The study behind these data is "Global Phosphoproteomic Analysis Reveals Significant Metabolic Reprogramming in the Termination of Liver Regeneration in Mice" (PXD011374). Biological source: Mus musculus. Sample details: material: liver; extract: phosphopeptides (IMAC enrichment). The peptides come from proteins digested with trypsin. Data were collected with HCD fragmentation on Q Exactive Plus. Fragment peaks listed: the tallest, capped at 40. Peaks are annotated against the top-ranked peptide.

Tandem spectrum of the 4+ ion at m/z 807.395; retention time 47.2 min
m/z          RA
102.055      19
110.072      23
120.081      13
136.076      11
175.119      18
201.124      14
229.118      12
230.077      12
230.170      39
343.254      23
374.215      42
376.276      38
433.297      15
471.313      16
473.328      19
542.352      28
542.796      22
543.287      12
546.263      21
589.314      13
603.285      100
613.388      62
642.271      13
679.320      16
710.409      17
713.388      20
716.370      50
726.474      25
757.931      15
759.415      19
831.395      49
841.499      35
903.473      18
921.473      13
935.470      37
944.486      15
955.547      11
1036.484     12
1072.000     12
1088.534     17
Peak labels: y1+ at 175.119 | y4+ at 374.215 | y6+ at 546.263 | y7+ at 603.285 | y8+ at 716.370 | y9+ at 831.395 | y10+ at 944.486 | y12+ at 1088.534 | y15++ at 679.320 | y22++ at 1036.484 | y23++ at 1072.000 | b1+ at 343.254 | b2+ at 471.313 | b3+ at 542.352 | b4+ at 613.388 | b5+ at 726.474 | b6+ at 841.499 | b7+ at 955.547 | b12++ at 713.388 | b16++ at 935.470 | int. SL at 201.124 | int. LD at 229.118 | int. DN at 230.077 | imm(E) at 102.055 | whole tag at 230.170
Peptide: [TMT6plex]-LQAALDNEAGGRPAM[Oxidation]EPGN[Deamidated]GSLDLGGDAAGR (prob. 0.90); else [TMT6plex]-LQAALDNEAGGRP[Oxidation]AMEPGN[Deamidated]GSLDLGGDAAGR (prob. 0.05)
These differ only in where the modification sits.
PTMs: a TMT 6/10/11-plex tag on the N-terminus, oxidation on M15 and deamidation on N19
Elemental formula: C129[13C]4H217N40[15N]O50S
Share of listed intensity explained: 73%
Cleavages seen: 19 of 30
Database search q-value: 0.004
From protein: Heterogeneous nuclear ribonucleoprotein U (Hnrnpu, Q8VEK3)
Location: 38-68
Taxon: Mus musculus
Precursor neutral mass: 3225.551 Da